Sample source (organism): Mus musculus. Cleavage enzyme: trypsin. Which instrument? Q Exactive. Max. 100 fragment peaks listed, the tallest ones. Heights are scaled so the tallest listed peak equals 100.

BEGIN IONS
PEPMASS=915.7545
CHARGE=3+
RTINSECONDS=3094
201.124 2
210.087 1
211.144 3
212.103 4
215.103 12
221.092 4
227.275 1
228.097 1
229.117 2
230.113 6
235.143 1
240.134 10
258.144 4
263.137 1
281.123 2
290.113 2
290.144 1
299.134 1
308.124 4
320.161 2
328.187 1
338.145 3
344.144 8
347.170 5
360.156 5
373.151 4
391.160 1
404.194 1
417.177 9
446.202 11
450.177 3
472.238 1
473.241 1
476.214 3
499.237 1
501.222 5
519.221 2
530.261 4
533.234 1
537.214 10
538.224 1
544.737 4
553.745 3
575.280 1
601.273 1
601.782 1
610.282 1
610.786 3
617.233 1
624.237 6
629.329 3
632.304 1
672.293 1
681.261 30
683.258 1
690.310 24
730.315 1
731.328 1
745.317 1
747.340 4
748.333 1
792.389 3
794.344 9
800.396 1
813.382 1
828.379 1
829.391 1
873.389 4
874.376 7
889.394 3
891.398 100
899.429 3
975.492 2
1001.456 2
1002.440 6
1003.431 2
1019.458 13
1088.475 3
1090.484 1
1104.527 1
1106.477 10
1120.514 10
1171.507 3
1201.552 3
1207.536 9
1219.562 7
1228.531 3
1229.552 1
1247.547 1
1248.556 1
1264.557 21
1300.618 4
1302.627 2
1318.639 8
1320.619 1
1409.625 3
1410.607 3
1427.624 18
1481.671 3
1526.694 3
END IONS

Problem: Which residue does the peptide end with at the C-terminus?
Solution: Arginine, R.

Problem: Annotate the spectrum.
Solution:
  290.144 y(2)
  450.177 y(3)
  537.214 y(4)
  624.237 y(5)
  681.261 y(6)
  794.344 y(7)
  891.398 y(8)
  446.202 y(8)++
  1019.458 y(9)
  1120.514 y(10)
  1207.536 y(11)
  1264.557 y(12)
  1427.624 y(13)
  1526.694 y(14)
  1201.552 y(21)++
  215.103 b(2)
  344.144 b(3)
  472.238 b(4)
  690.310 b(5)
  747.340 b(6)
  1106.477 b(9)
  553.745 b(9)++
  1219.562 b(10)
  610.282 b(10)++
  1318.639 b(11)
  1481.671 b(12)
  813.382 b(14)++
  873.389 y(8)-H2O
  874.376 y(8)-NH3
  1001.456 y(9)-H2O
  1002.440 y(9)-NH3
  501.222 y(9)-H2O++
  1247.547 y(12)-NH3
  1409.625 y(13)-H2O
  1410.607 y(13)-NH3
  672.293 b(5)-H2O
  730.315 b(6)-NH3
  1088.475 b(9)-H2O
  544.737 b(9)-H2O++
  601.273 b(10)-H2O++
  601.782 b(10)-NH3++
  1300.618 b(11)-H2O
  201.124 internal-VE-CO
  211.144 internal-PL
  212.103 internal-TQ-H2O
  221.092 internal-YG
  229.117 internal-VE
  230.113 internal-TQ
  235.143 internal-VY-CO
  240.134 internal-EK-H2O
  258.144 internal-EK
  263.137 internal-VY
  290.113 internal-YGS-H2O
  308.124 internal-YGS
  320.161 internal-VYG
  328.187 internal-DLV
  347.170 internal-KW[Dioxidation]
  360.156 internal-PFD
  373.151 internal-W[Dioxidation]GP
  404.194 internal-KW[Dioxidation]G
  417.177 internal-GPFD
  473.241 internal-PFDL
  476.214 internal-EKW[Dioxidation]
  533.234 internal-EKW[Dioxidation]G
  575.280 internal-VEKW[Dioxidation]
  1248.556 y(12)-NH3 iso1

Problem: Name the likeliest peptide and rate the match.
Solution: DVEKW[Dioxidation]GPFDLVYGSTQPLGSSC[Carbamidomethyl]DR
ID confidence: 0.90
Not ruled out: none close